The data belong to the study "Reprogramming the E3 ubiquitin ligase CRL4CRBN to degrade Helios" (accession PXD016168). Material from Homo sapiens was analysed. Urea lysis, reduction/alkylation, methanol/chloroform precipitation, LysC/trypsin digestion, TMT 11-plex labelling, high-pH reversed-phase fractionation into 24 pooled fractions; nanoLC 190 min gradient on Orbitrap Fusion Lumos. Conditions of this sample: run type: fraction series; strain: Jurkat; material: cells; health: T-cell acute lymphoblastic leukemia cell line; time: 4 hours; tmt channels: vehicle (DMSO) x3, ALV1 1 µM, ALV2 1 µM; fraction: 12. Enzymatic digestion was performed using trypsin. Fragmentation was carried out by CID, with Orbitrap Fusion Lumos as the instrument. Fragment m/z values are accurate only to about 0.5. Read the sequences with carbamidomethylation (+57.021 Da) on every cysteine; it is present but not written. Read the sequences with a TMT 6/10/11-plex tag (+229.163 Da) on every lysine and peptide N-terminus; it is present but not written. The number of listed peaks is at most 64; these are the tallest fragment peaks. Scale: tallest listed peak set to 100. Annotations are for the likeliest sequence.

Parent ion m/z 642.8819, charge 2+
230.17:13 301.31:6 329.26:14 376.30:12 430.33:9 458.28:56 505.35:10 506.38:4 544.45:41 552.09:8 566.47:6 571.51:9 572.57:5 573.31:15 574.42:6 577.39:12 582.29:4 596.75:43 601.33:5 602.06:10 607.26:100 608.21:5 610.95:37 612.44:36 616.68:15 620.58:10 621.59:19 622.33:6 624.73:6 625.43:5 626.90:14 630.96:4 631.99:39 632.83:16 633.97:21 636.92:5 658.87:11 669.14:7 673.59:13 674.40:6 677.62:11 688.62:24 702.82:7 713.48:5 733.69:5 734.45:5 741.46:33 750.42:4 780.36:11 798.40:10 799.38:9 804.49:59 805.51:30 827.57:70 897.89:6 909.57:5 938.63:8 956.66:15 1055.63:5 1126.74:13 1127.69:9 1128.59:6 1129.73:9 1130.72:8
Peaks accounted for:
  376.30 y1 +K
  544.45 y3 +PA
  673.59 y4 +E
  827.57 y6 +PG
  956.66 y7 +E
  329.26 b1 +V
  458.28 b2 +E
  612.44 b4 +PG
  741.46 b5 +E
  909.57 b7 +PA
  938.63 y7-H2O
  301.31 a1
  430.33 a2 or y2-NH3
  633.97 p-H2O^2
  674.40 y4 13C
Leading candidate: VEPGEPAK
Chance of being right: 95%
Elemental formula: C52[13C]8H99N11[15N]2O17
Monoisotopic mass: 1283.7491 Da
Error: +0.1 ppm
Explained intensity: 34%
Cleavages seen: 5 of 7
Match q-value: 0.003
Organism: Homo sapiens
Measured neutral mass: 1283.749 Da
Order not fixed by the main ion series: P3-G4, P6-A7